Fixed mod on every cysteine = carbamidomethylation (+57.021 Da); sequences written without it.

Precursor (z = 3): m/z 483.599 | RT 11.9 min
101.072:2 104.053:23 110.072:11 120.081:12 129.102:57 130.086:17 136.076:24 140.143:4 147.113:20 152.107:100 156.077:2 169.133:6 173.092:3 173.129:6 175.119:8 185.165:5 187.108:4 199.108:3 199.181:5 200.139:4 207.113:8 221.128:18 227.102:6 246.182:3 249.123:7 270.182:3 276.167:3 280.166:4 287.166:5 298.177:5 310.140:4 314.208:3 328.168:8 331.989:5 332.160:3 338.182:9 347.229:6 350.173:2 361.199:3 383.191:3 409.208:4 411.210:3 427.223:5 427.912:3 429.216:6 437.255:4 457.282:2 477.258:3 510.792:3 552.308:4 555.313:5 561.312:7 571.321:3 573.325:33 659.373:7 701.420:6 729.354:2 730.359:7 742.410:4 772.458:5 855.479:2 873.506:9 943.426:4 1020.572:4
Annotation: y1 +K = 147.113 | y2 +V = 246.182 | y3 +T = 347.229 | y5 +PE = 573.325 | y5++ = 287.166 | y6 +K = 701.420 | y7 +A = 772.458 | y8 +T = 873.506 | y8++ = 437.255 | y9 +F = 1020.572 | y9++ = 510.792 | y10++ +T = 561.312 | y11++ +K[+68.0262] = 659.373 | b2 +MK[+68.0262] = 328.168 | b3 +T = 429.216 | y1-H2O = 129.102 | y1-NH3 = 130.086 | y5-H2O = 555.313 | y10-H2O++ = 552.308 | b2-NH3++ = 156.077 | b3-H2O = 411.210 | b6-H2O = 730.359 | TFT-H2O internal = 332.160 | TFT internal = 350.173 | immonium M = 104.053 | immonium F = 120.081
Best candidate: MK[+68.0262]TFTAKPETVK
Estimated confidence: near certain, 99%
Intensity explained: 47%; Cleavages seen: 10 of 11; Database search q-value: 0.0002; Residues the ladder does not order: P8-E9

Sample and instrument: Sample: Escherichia coli. Conditions of this sample: material: whole-cell protein; genotype: wild type; extract: crotonyl-lysine peptide enrichment. Protease used: trypsin. Instrument: Q Exactive; fragmentation: HCD.